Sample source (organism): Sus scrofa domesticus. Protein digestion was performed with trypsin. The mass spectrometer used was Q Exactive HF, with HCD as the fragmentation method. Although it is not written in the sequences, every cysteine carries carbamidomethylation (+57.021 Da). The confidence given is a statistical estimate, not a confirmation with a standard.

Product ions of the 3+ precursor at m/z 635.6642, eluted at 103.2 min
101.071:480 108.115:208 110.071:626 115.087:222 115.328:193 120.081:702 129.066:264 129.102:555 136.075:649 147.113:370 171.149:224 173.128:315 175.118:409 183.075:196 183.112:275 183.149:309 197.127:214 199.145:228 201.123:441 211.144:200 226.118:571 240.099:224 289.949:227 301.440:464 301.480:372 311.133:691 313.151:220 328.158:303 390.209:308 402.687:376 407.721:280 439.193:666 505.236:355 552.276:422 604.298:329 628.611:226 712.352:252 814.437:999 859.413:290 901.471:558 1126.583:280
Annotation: 101.071 Q immonium, 175.118 y1+, 183.075 b2+, 311.133 b3+, 313.151 int PQS, 328.158 int AQQ, 390.209 y3+, 407.721 y7++, 439.193 b4+, 505.236 y4+, 552.276 b5+, 604.298 y5+, 814.437 y7+, 901.471 y8+, 1126.583 y10+
Likeliest peptide: [-17.0265]-QAQQIVQPQSPLVDSQR
Reliability: almost certain
Precursor mass error: -2.3 ppm
Order not shown by the fragments: Q1-A2, V6-Q7, P8-Q9, P11-L12, S15-Q16